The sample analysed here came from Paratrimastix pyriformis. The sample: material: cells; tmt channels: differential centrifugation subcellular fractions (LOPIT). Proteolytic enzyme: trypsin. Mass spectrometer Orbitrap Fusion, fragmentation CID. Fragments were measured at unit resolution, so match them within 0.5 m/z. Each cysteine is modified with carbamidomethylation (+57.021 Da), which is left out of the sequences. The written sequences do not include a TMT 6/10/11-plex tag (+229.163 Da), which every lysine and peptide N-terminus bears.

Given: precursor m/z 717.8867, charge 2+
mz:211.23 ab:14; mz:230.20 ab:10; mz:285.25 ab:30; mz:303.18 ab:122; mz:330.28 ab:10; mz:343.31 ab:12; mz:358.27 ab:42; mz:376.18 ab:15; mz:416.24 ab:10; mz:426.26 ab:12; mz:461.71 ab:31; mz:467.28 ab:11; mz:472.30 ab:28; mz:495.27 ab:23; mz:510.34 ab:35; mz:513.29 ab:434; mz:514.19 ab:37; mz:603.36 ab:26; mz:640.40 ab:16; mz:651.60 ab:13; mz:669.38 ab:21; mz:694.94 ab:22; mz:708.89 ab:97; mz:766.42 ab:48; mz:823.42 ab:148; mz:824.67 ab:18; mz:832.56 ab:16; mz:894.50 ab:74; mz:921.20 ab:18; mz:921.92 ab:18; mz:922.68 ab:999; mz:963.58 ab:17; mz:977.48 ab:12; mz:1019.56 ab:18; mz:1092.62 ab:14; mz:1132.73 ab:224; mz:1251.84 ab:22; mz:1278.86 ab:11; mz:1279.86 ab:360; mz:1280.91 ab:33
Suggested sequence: IEMYGVPLFH
Probability: 99%
Other candidates: n/a
Modifications: only the fixed ones
Calculated mass: 1433.7580 Da
Error: +0.6 ppm
Bond coverage: 9 of 9
Taxon: Paratrimastix pyriformis
Neutral mass: 1433.759 Da
Stretches of unproven order: none
Fragment matches:
285.25 → y2-H2O+
303.18 → y2+
343.31 → b1+
416.24 → y3+
472.30 → b2+
495.27 → y4-H2O+
513.29 → y4+
514.19 → y4+ M+1
603.36 → b3+
669.38 → y6+
708.89 → prec-H2O++
766.42 → b4+
823.42 → b5+
894.50 → a6+
922.68 → b6+
1019.56 → b7+
1132.73 → b8+
1251.84 → a9+
1279.86 → b9+
1280.91 → b9+ M+1